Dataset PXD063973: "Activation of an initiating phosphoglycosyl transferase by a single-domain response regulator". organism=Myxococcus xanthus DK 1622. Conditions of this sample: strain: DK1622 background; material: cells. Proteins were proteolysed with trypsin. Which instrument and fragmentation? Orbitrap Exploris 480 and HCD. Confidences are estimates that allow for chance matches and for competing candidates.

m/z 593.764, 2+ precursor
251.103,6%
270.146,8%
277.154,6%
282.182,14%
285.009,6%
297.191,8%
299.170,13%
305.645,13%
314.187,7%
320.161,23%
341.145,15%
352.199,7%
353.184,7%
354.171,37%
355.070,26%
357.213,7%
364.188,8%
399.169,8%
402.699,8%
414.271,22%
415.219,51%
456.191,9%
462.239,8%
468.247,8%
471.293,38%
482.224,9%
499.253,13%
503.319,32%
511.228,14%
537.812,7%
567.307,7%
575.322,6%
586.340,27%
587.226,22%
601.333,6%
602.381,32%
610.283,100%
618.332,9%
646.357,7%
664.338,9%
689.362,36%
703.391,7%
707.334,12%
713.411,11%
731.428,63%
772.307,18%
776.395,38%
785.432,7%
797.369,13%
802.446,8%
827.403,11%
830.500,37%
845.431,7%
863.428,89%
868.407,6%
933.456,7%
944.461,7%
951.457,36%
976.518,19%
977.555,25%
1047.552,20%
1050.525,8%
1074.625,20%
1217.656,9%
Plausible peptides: {"GQPDWGMPLAD": "60%"}
Precursor neutral mass: 1185.513 Da
Ions assigned: 415.219: y4, 772.307: b7
Likely co-fragmented peptide: GVYLQGIAISSSMGPGIK, 3+, precursor 593.32. Ions: 320.161: b3, 414.271: y4, 471.293: y5, 689.362: y7, 776.395: y8, 802.446: b8, 863.428: y9, 976.518: y10, 1047.552: y11, 1217.656: y13